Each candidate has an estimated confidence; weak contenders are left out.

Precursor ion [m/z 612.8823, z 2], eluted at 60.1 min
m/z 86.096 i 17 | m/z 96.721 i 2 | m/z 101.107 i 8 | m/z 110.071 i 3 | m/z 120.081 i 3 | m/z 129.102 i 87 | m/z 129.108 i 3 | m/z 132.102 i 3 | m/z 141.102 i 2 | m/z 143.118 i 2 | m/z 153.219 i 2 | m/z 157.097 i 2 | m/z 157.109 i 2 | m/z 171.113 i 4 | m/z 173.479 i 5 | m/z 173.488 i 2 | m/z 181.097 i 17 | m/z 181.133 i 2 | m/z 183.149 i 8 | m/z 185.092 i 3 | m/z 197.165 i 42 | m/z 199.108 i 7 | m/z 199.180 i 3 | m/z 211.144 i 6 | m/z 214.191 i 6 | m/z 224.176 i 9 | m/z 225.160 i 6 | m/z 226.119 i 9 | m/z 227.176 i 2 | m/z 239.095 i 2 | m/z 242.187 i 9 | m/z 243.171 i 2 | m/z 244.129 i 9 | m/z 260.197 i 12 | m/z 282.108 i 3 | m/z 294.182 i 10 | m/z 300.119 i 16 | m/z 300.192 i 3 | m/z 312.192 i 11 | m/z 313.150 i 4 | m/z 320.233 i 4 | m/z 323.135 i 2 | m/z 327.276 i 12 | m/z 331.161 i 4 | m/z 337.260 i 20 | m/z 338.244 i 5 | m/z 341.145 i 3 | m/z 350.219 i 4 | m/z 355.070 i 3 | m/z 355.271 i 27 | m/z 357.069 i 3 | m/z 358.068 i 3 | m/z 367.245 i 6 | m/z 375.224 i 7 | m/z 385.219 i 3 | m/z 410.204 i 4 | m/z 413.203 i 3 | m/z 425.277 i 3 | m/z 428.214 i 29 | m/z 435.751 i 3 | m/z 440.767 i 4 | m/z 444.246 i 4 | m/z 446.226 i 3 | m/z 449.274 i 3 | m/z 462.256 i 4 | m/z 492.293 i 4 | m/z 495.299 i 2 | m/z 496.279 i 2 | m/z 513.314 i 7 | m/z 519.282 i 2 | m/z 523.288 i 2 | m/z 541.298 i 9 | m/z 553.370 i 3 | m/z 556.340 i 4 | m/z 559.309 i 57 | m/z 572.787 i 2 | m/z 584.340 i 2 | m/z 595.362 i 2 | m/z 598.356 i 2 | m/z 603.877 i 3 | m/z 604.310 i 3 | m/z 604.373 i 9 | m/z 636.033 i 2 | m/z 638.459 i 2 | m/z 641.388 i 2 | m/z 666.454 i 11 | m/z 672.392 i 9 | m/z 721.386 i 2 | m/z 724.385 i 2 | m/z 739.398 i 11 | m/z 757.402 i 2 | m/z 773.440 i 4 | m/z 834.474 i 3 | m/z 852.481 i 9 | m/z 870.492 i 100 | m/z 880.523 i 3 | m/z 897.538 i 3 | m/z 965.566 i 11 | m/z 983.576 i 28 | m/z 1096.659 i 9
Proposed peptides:
* KIIPTLPSDKL (99%)
Modifications: none
Formula: C57H101N13O16
Calculated mass: 1223.7489 Da
Explained intensity: 67%
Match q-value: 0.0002
Order not shown by the fragments: none
Annotated peaks:
86.096,imm(L/I)
101.107,a1
132.102,y1
157.097,PS-CO internal
171.113,PT-CO internal
181.097,PT-H2O internal
183.149,IP-CO internal
185.092,PS internal
199.108,PT internal
199.180,II-CO internal
211.144,IP internal
214.191,a2
224.176,b2-H2O
225.160,b2-NH3
227.176,II internal
242.187,b2
243.171,y2-NH3
244.129,DK internal
260.197,y2
282.108,PSD-H2O internal
294.182,IPT-H2O internal
300.119,PSD internal
312.192,IPT internal
313.150,SDK-H2O internal
327.276,a3
331.161,SDK internal
337.260,b3-H2O
338.244,b3-NH3
355.271,b3
375.224,y3
413.203,LPSD internal
425.277,IIPT internal
428.214,PSDK internal
435.751,y8 2+
444.246,y4-H2O
462.256,y4
492.293,y9 2+
496.279,PTLPS internal
541.298,y5-H2O
553.370,b5
559.309,y5
603.877,precursor-H2O 2+
604.373,precursor-NH3 2+
638.459,a6
666.454,b6
672.392,y6
773.440,y7
852.481,y8-H2O
870.492,y8
965.566,b9
983.576,y9
1096.659,y10

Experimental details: The analysed material came from Homo sapiens. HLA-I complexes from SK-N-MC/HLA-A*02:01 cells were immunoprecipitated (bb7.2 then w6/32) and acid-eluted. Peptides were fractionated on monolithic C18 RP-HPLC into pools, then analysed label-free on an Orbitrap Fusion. Sample conditions: run type: fraction series; strain: SK-N-MC expressing HLA-A*02:01; material: cells; health: Ewing sarcoma; treatment: interferon gamma; dose: 100 IU/mL; time: 24 h; extract: HLA class I peptides (bb7.2 immunoprecipitation); fraction: 1. Which protease was used? None; the peptides were measured undigested. How were the spectra acquired? On Orbitrap Fusion, using HCD.